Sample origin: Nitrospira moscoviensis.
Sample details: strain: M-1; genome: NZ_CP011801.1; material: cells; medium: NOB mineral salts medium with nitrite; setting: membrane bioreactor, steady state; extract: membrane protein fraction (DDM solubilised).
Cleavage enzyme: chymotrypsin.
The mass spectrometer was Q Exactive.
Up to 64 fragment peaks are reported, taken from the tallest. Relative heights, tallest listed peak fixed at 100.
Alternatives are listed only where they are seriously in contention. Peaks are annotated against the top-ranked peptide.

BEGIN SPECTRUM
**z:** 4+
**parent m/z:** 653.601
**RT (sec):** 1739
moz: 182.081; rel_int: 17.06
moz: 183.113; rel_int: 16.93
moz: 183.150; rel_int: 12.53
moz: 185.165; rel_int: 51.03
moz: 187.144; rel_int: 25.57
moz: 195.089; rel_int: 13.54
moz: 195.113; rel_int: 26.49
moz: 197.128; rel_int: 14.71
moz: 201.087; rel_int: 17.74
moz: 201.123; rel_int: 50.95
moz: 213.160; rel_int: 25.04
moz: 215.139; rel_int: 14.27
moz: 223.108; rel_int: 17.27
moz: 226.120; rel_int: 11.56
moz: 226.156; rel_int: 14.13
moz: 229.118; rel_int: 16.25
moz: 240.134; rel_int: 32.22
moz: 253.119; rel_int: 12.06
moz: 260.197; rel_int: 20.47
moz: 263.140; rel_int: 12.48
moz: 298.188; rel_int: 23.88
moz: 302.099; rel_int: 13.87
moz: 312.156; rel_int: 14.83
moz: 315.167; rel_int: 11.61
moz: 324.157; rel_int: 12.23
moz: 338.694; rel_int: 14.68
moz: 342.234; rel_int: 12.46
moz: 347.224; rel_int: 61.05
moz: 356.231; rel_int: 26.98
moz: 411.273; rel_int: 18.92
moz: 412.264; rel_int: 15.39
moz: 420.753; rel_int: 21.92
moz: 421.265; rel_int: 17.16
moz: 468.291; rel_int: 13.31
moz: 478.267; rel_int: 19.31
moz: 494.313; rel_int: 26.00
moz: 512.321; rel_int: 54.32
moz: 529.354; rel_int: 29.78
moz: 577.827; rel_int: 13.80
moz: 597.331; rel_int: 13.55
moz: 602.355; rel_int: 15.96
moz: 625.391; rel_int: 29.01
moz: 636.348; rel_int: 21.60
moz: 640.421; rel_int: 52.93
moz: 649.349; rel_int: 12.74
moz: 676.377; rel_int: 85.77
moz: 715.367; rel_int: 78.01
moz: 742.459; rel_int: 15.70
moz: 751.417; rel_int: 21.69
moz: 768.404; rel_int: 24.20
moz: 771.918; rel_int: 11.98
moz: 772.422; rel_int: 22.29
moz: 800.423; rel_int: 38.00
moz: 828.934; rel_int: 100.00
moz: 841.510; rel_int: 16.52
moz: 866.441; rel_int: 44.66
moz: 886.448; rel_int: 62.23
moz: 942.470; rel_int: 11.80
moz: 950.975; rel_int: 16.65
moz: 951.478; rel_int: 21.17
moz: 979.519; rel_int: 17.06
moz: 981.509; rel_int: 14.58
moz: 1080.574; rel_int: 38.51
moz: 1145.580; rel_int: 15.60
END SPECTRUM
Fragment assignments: 223.108 [y(2) +GF]; 324.157 [y(3) +T]; 676.377 [y(6) +PVR]; 338.694 [y(6)(2+)]; 1145.580 [y(10)]; 715.367 [y(13)(2+) +GAR]; 771.918 [y(14)(2+) +I]; 800.423 [y(15)(2+) +G]; 828.934 [y(16)(2+) +G]; 886.448 [y(17)(2+) +D]; 950.975 [y(18)(2+) +E]; 298.188 [b(2) +[Formyl]-IR]; 411.273 [b(3) +I]; 512.321 [b(4) +T]; 640.421 [b(5) +K]; 356.231 [b(6)(2+) +A]; 420.753 [b(7)(2+) +E]; 478.267 [b(8)(2+) +D]; 942.470 [y(18)-NH3(2+)]; 494.313 [b(4)-H2O]; 347.224 [b(6)-H2O(2+)]; 649.349 [precursor-NH3(4+)]; 187.144 [int. IT-CO]; 197.128 [int. PV]; 201.087 [int. AE]; 215.139 [int. IT]; 302.099 [int. EDG]; 772.422 [y(14)(2+) 13C]; 951.478 [y(18)(2+) 13C]
Possible sequences:
1. [Formyl]-IRITKAEDGGIGARGPWEPVRTGF (high, 85%)
2. another sequence or form (very low, 15%)
Theoretical neutral mass: 2610.3667 Da
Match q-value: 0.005
Order not shown by the fragments: I1-R2, G12-R14, G15-E18, P19-R21, G23-F24